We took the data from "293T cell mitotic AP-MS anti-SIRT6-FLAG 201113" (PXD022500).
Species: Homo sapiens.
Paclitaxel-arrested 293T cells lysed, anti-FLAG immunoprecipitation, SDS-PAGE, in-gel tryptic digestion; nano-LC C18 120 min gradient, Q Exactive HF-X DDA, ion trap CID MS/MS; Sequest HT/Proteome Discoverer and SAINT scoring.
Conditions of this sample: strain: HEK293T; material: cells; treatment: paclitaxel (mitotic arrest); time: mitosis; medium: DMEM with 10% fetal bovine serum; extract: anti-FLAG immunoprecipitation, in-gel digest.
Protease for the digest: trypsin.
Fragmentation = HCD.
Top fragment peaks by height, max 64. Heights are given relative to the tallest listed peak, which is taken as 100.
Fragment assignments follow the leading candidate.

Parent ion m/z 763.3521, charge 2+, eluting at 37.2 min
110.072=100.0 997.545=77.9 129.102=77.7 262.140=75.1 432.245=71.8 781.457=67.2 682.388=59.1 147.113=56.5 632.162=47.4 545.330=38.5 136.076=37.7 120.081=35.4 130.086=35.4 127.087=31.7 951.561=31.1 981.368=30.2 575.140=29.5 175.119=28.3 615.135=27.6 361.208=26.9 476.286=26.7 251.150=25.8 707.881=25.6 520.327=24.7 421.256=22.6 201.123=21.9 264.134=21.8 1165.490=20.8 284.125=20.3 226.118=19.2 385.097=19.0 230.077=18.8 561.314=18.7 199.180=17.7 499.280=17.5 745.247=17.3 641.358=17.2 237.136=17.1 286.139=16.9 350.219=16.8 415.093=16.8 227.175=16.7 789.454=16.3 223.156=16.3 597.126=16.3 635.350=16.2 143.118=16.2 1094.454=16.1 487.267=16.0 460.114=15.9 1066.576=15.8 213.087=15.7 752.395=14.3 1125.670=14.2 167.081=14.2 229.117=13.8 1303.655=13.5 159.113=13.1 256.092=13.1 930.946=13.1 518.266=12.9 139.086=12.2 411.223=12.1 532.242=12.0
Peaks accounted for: 147.113 y1; 262.140 y2; 361.208 y3; 432.245 y4; 545.330 y5; 682.388 y6; 781.457 y7; 951.561 y9; 476.286 y9++; 460.114 b4; 575.140 b5; 632.162 b6; 745.247 b7; 981.368 b9; 1094.454 b10; 1165.490 b11; 129.102 y1-H2O; 130.086 y1-NH3; 615.135 b6-NH3; 223.156 internal HI-CO; 230.077 internal DN; 237.136 internal VH; 251.150 internal HI; 286.139 internal DGI; 350.219 internal IVH; 421.256 internal VHIA; 110.072 immonium H
Possible peptides:
  C(pyrocam)SDNDGIVHIAVDK (70%)
  something else (30%)
Observed mass: 1524.690 Da